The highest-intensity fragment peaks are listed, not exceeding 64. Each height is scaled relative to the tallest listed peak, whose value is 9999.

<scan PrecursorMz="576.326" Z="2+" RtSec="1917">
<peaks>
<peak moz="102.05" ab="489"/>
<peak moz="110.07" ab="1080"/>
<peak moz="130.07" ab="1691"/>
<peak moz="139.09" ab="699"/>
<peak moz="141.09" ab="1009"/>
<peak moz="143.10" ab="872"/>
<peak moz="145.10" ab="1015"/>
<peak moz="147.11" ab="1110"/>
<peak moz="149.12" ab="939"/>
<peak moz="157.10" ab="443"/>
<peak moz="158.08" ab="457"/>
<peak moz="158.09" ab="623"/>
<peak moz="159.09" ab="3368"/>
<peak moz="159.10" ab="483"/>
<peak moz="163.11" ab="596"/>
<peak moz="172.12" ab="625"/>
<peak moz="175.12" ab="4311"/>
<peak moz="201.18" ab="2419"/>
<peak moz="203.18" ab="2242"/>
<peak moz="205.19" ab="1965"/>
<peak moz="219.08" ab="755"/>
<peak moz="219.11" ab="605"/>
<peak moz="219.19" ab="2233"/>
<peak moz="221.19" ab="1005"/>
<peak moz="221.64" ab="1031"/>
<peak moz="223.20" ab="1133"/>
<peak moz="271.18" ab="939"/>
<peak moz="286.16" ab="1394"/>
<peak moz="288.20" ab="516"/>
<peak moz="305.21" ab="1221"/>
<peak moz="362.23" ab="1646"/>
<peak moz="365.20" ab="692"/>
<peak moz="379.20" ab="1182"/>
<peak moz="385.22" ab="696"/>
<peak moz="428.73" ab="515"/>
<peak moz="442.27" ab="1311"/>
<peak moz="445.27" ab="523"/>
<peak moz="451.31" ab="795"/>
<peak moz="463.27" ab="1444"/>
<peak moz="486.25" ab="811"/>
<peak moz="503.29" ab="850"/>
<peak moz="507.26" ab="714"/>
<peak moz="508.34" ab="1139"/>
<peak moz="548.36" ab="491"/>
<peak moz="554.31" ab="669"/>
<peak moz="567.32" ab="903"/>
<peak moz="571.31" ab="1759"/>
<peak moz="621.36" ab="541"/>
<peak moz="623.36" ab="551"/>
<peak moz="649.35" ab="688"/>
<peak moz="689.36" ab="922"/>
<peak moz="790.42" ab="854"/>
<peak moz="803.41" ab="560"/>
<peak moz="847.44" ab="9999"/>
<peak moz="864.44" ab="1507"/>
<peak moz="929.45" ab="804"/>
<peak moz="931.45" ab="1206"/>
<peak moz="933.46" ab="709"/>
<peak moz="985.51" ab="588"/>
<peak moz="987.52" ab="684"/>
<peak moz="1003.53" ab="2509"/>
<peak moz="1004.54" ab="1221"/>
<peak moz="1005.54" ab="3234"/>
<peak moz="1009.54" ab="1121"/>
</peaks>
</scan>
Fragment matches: y1 = 175.12, y2 = 288.20, y4 = 503.29, y5 = 689.36, y6 = 790.42, b1 = 362.23, b2 = 463.27, b3 = 649.35, b5 = 864.44, y1-NH3 = 158.09, y2-NH3 = 271.18, y3-NH3 = 385.22, b2-H2O = 445.27, b5-NH3 = 847.44, a3 = 621.36, precursor-H2O 2+ = 567.32, W immonium = 159.09, intact tag = 305.21
Call: (+304.21)-GTWTNLR
Est. probability: 0.98
Formula: C44[13C]7H82N15[15N]O14 | Monoisotopic mass: 1150.6402 Da | Intensity explained: 39% | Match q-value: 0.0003 | Protein: C-type lectin-1 (E9LXE6) | Position in protein: 47-53 | Observed mass: 1150.637 Da | Stretches of unproven order: T4-N5

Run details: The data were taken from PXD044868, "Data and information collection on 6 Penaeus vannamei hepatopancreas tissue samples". Origin (species): Penaeus vannamei. Sample details: material: hepatopancreas; treatment: white spot syndrome virus infection; time: 12 h post infection. Proteolytic enzyme: trypsin. The peptides were measured on Q Exactive HF.